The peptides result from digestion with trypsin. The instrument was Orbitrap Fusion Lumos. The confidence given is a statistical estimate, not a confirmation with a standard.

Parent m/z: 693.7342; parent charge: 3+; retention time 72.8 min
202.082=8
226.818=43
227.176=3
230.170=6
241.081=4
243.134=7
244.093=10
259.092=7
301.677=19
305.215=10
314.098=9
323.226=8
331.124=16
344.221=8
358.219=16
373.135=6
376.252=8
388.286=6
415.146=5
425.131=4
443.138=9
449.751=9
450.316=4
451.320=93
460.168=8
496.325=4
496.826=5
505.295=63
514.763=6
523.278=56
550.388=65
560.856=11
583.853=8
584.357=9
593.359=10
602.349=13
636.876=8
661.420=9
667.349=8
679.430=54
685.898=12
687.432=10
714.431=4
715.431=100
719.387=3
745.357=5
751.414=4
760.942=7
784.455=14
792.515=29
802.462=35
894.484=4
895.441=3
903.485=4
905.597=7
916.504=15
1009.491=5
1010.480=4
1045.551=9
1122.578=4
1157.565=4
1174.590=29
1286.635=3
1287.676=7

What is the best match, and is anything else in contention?
[TMTpro]-AQ[Deamidated]PISNEELLEVK[TMTpro]
ID confidence: confident, 99%

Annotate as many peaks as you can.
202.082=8 int(SN)
226.818=43 none
227.176=3 int(LL)
230.170=6 none
241.081=4 int(EE-H2O)
243.134=7 int(EL)
244.093=10 int(NE)
259.092=7 int(EE)
301.677=19 none
305.215=10 tag ion
314.098=9 none
323.226=8 none
331.124=16 int(SNE)
344.221=8 none
358.219=16 none
373.135=6 int(NEE)
376.252=8 b1
388.286=6 none
415.146=5 none
425.131=4 none
443.138=9 none
449.751=9 none
450.316=4 none
451.320=93 y1
460.168=8 int(SNEE)
496.325=4 none
496.826=5 none
505.295=63 b2
514.763=6 none
523.278=56 none
550.388=65 y2
560.856=11 none
583.853=8 none
584.357=9 none
593.359=10 none
602.349=13 b3
636.876=8 none
661.420=9 y3-H2O
667.349=8 none
679.430=54 y3
685.898=12 none
687.432=10 a4
714.431=4 none
715.431=100 b4
719.387=3 none
745.357=5 none
751.414=4 none
760.942=7 none
784.455=14 b5-H2O
792.515=29 y4
802.462=35 b5
894.484=4 none
895.441=3 none
903.485=4 none
905.597=7 y5
916.504=15 b6
1009.491=5 none
1010.480=4 none
1045.551=9 b7
1122.578=4 none
1157.565=4 b8-NH3
1174.590=29 b8
1286.635=3 none
1287.676=7 b9

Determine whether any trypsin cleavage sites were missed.
No site was missed.

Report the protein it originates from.
Glutamate dehydrogenase (Bd0717, Q6MPX2), residues 281 to 293.